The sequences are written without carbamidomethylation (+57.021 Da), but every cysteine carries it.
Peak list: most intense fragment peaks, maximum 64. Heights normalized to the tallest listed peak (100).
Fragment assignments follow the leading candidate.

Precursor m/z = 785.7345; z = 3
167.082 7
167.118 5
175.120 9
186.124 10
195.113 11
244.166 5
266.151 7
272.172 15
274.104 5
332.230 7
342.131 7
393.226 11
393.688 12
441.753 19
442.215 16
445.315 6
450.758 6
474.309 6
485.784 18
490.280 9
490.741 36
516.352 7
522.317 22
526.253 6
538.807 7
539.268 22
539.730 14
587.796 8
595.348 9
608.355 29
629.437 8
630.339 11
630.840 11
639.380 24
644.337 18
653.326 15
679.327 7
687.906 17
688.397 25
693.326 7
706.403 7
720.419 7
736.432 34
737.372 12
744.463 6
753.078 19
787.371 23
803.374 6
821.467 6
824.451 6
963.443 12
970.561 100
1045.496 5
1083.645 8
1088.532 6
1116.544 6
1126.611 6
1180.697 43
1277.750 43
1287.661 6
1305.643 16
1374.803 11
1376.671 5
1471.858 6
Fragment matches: y(3) +GKK at 332.230, y(4) +L at 445.315, y(5) +A at 516.352, y(6) +I at 629.437, y(7) +D at 744.463, y(9) +PE at 970.561, y(9) 2+ at 485.784, y(10) +I at 1083.645, y(11) +P at 1180.697, y(12) +P at 1277.750, y(12) 2+ at 639.380, y(13) +P at 1374.803, y(13) 2+ at 687.906, y(14) +P at 1471.858, y(14) 2+ at 736.432, b(2) +KG at 186.124, b(9) 2+ at 539.730, b(12) 2+ +PPI at 693.326, b(3)-NH3 at 266.151, b(5)-H3PO4 at 522.317, b(7)-H3PO4 2+ at 393.688, b(8)-H3PO4 2+ at 442.215, b(9)-H3PO4 2+ at 490.741, b(10)-H3PO4 2+ at 539.268, b(11)-H3PO4 2+ at 587.796, b(12)-H3PO4 at 1287.661, b(12)-H3PO4 2+ at 644.337, p-H3PO4 3+ at 753.078, PP-CO internal at 167.118, PP internal at 195.113, PED internal at 342.131, PEDIA internal at 526.253, y(13) 2+ isotope at 688.397
Best hit: KGPRT[Phospho]PS[Phospho]PPPPIPEDIALGKK
Confidence: 0.99
Could also be: none
Chemical formula: C100H169N27O34P2
Precursor error: +0.7 ppm
Bond coverage: 12 of 20
Order taken from the database: K1-G2, P3-S7, P13-E14, G19-K21

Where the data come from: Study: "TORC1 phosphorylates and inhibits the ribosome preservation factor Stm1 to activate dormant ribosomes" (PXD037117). Species listed for the study: Saccharomyces cerevisiae and Homo sapiens. Sample details: extract: phosphopeptides (Fe(III)-IMAC enrichment). Mass spectrometer: Orbitrap Fusion Lumos.